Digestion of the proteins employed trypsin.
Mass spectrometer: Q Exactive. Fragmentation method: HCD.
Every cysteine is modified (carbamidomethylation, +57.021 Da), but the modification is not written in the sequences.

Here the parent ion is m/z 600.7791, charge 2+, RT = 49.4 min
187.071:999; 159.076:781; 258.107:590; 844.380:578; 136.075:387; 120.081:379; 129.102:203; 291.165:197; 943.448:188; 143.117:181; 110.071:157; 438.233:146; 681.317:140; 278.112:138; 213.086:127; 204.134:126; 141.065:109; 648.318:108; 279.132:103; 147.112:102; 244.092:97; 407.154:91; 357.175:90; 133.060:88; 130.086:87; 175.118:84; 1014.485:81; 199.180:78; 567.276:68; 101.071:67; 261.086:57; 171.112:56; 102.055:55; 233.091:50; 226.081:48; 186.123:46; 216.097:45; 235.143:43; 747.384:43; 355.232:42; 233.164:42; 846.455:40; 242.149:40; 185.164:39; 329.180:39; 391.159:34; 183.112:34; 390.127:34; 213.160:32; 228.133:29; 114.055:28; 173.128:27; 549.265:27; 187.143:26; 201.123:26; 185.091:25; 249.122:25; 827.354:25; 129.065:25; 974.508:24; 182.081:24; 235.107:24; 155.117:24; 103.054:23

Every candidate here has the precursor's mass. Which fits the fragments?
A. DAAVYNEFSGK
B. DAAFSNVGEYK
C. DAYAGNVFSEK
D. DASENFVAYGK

A, which is DAAVYNEFSGK.

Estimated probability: 99%
Ions assigned: [(102.06, "imm(E)"), (120.08, "imm(F)"), (129.10, "y1-18"), (130.09, "y1-17"), (136.08, "imm(Y)"), (143.12, "internal-AV-28"), (147.11, "y1"), (159.08, "a2"), (171.11, "internal-AV"), (186.12, "y2-18"), (187.07, "b2"), (204.13, "y2"), (216.10, "internal-NE-28"), (226.08, "internal-NE-18"), (235.11, "internal-FS"), (242.15, "internal-AAV"), (244.09, "internal-NE"), (258.11, "b3"), (278.11, "internal-YN"), (291.17, "y3"), (329.18, "a4"), (357.18, "b4"), (391.16, "internal-NEF"), (407.15, "internal-YNE"), (438.23, "y4"), (549.27, "y5-18"), (567.28, "y5"), (681.32, "y6"), (827.35, "y7-17"), (844.38, "y7"), (943.45, "y8"), (1014.49, "y9")]